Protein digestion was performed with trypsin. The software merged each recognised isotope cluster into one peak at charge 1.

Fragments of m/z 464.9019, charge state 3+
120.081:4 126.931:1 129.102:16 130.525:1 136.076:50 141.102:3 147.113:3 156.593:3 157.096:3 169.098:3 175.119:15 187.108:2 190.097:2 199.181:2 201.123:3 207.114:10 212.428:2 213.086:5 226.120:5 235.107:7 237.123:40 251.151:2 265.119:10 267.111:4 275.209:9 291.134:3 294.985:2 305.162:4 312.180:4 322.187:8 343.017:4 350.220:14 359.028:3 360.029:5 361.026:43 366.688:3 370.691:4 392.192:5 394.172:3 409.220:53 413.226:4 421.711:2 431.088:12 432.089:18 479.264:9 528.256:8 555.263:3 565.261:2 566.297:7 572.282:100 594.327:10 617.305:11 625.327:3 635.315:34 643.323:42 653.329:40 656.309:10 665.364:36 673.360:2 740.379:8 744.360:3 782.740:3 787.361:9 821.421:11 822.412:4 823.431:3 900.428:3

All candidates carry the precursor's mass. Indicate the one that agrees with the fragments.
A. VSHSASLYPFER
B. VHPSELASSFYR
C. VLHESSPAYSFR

VLHESSPAYSFR, choice C.

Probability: 0.99
Peak identities:
120.08 imm F
136.08 imm Y
141.10 PA-CO internal
169.10 PA internal
175.12 y1
207.11 AY-CO internal
235.11 AY internal
251.15 LH internal
267.11 HE internal
305.16 y2-NH3
322.19 y2
350.22 b3
366.69 b7-H2O²⁺
370.69 y6²⁺
392.19 y3-NH3
409.22 y3
479.26 b4
555.26 y4-NH3
566.30 b5
572.28 y4
635.32 b6-H2O
643.32 y5
653.33 b6
740.38 y6
821.42 b8